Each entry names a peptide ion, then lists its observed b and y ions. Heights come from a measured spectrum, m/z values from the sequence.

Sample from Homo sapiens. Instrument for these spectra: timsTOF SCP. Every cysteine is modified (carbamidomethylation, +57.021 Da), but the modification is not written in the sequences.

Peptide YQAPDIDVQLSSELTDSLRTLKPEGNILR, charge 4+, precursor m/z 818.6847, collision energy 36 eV
1021.566: 92.1 y18++
926.542: 33.5 y8
798.447: 80.9 y7
748.949: 54.6 y13++
701.394: 27.0 y6
463.775: 75.0 y8++
363.166: 51.3 b3
292.129: 100.0 b2

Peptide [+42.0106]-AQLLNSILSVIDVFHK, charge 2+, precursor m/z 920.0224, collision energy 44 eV
1371.763: 17.9 y12
1257.720: 30.8 y11
1170.688: 39.1 y10
1057.604: 68.6 y9
944.520: 66.7 y8
895.525: 39.7 b8
857.488: 30.1 y7
782.441: 66.0 b7
758.420: 54.5 y6
669.357: 66.0 b6
645.336: 57.0 y5
582.325: 26.9 b5
530.309: 24.4 y4
468.282: 51.3 b4
431.240: 82.7 y3
355.198: 100.0 b3
284.172: 70.5 y2
242.114: 96.8 b2

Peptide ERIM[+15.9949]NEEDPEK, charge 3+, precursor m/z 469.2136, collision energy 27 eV
860.363: 74.8 y7
789.356: 61.5 b6
746.320: 35.5 y6
660.313: 14.8 b5
617.278: 69.6 y5
546.270: 49.6 b4
399.235: 48.9 b3
373.208: 100.0 y3
286.151: 66.7 b2
276.155: 68.9 y2

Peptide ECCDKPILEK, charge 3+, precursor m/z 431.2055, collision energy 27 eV
903.370: 2.1 b7
842.498: 12.2 y7
790.286: 10.4 b6
727.471: 20.3 y6
693.233: 9.0 b5
599.376: 68.5 y5
581.783: 100.0 y9++
508.731: 16.6 b8++
502.324: 82.3 y4
501.768: 32.3 y8++
452.189: 15.9 b7++
450.111: 13.6 b3
421.753: 31.1 y7++
389.239: 50.9 y3
364.239: 18.9 y6++
300.192: 33.9 y5++
290.081: 10.1 b2
276.155: 19.1 y2

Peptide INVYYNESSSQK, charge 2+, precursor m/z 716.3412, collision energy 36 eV
1318.591: 11.3 y11
1204.548: 26.7 y10
1105.480: 57.5 y9
942.416: 93.6 y8
779.353: 41.7 y7
665.310: 33.4 y6
653.329: 56.4 b5
536.267: 29.7 y5
490.266: 38.7 b4
449.235: 26.7 y4
362.203: 38.7 y3
327.203: 100.0 b3
228.134: 34.6 b2

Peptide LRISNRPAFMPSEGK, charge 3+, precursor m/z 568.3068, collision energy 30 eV
963.460: 5.6 y9
866.408: 47.8 y8
795.371: 49.1 y7
778.904: 100.0 b14++
750.393: 53.4 b13++
740.453: 50.3 b6
717.364: 44.7 y13++
685.872: 34.8 b12++
617.306: 27.3 y11++
593.829: 50.3 b10++
560.284: 61.5 y10++
528.309: 51.6 b9++
517.262: 56.5 y5
470.309: 47.2 b4
454.775: 72.7 b8++
420.209: 62.7 y4
383.277: 52.2 b3
370.730: 64.0 b6++
270.192: 46.0 b2

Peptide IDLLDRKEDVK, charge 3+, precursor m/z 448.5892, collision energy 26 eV
889.474: 38.2 y7
774.447: 45.2 y6
615.838: 100.0 y10++
558.325: 67.8 y9++
549.793: 55.3 b9++
501.783: 62.3 y8++
445.241: 16.1 y7++
361.208: 21.6 y3
342.202: 27.1 b3
246.181: 60.8 y2
229.118: 41.7 b2

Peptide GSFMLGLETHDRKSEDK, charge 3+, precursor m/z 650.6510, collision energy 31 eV
946.962: 38.8 y16++
903.446: 21.8 y15++
902.420: 67.9 b16++
877.437: 12.1 y7
835.402: 21.2 b8
829.912: 72.7 y14++
764.392: 100.0 y13++
707.850: 87.9 y12++
679.339: 67.3 y11++
622.797: 69.1 y10++
593.275: 47.3 b6
558.276: 55.8 y9++
537.258: 40.0 b10++
536.254: 31.5 b5
478.214: 52.1 y4
439.222: 17.6 y7++
423.170: 47.3 b4
391.182: 28.5 y3
292.129: 97.6 b3

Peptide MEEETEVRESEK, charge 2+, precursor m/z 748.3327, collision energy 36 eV
1349.553: 29.6 b11
1235.575: 11.2 y10
1133.478: 66.3 b9
977.490: 42.8 y8
876.442: 9.2 y7
848.334: 47.9 b7
747.400: 87.7 y6
648.331: 81.6 y5
519.176: 74.5 b4
492.230: 62.3 y4
390.133: 63.3 b3
363.187: 100.0 y3
276.155: 88.8 y2
261.090: 66.3 b2

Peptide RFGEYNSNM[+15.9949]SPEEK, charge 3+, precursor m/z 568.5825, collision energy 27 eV
1202.490: 25.5 b10
1051.436: 18.8 y9
968.422: 42.8 b8
937.393: 20.2 y8
854.379: 38.0 b7
850.361: 36.1 y7
774.320: 23.6 y13++
767.347: 52.4 b6
736.318: 48.1 y6
653.304: 76.9 b5
589.283: 80.8 y5
558.232: 72.1 b9++
526.222: 42.3 y9++
502.251: 86.5 y4
490.241: 76.9 b4
469.200: 46.6 y8++
427.693: 63.0 b7++
425.684: 100.0 y7++
368.663: 73.1 y6++
361.198: 51.9 b3
327.156: 56.7 b5++
276.155: 47.6 y2

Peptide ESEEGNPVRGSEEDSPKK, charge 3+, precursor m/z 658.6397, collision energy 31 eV
976.458: 69.3 y9
922.935: 71.8 y17++
879.419: 71.8 y16++
814.897: 48.4 y15++
750.376: 68.6 y14++
721.865: 26.6 y13++
664.844: 66.1 y12++
646.231: 27.4 b6
574.320: 75.0 y5
475.167: 66.1 b4
459.293: 79.8 y4
372.261: 68.6 y3
346.124: 100.0 b3